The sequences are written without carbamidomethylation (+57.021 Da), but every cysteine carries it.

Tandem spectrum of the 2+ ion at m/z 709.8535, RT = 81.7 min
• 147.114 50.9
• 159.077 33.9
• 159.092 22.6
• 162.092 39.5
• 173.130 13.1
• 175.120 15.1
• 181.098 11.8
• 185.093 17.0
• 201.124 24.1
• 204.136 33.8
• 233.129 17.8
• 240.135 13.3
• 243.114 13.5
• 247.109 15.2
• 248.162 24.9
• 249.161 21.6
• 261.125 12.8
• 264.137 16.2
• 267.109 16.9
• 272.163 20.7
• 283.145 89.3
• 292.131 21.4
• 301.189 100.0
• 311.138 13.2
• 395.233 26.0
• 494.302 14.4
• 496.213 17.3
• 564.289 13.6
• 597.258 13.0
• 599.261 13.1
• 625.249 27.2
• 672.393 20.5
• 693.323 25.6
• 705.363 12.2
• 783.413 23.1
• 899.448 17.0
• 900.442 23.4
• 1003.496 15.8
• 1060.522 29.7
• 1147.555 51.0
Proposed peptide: SAISGGYGTMVFTK (confidence 99%)
Mods: none
Chemical formula: C63H99N15O20S
Theoretical neutral mass: 1417.6912 Da
Mass error: +0.9 ppm
Matched intensity: 32%
Bond coverage: 10 of 13
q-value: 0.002
Protein match: Sex-specific storage-protein 1 (SP1, P09179)
Observed mass: 1417.692 Da
Cleavage: one end was not made by the enzyme
Assigned peaks:
• 147.114 50.9 [y1]
• 159.077 33.9 [b2]
• 159.092 22.6 [?]
• 162.092 39.5 [?]
• 173.130 13.1 [?]
• 175.120 15.1 [?]
• 181.098 11.8 [?]
• 185.093 17.0 [?]
• 201.124 24.1 [?]
• 204.136 33.8 [?]
• 233.129 17.8 [?]
• 240.135 13.3 [?]
• 243.114 13.5 [?]
• 247.109 15.2 [?]
• 248.162 24.9 [y2]
• 249.161 21.6 [?]
• 261.125 12.8 [?]
• 264.137 16.2 [?]
• 267.109 16.9 [?]
• 272.163 20.7 [b3]
• 283.145 89.3 [?]
• 292.131 21.4 [?]
• 301.189 100.0 [?]
• 311.138 13.2 [?]
• 395.233 26.0 [y3]
• 494.302 14.4 [y4]
• 496.213 17.3 [?]
• 564.289 13.6 [?]
• 597.258 13.0 [?]
• 599.261 13.1 [?]
• 625.249 27.2 [?]
• 672.393 20.5 [?]
• 693.323 25.6 [b8]
• 705.363 12.2 [?]
• 783.413 23.1 [y7]
• 899.448 17.0 [?]
• 900.442 23.4 [?]
• 1003.496 15.8 [y9]
• 1060.522 29.7 [y10]
• 1147.555 51.0 [y11]

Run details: The biological source of the sample is Bombyx mori. Recorded for this sample: material: whole animal; time: egg, freshly laid (white); stage: egg. Proteins were proteolysed with trypsin. How were the spectra acquired? On Orbitrap Exploris 480, using HCD.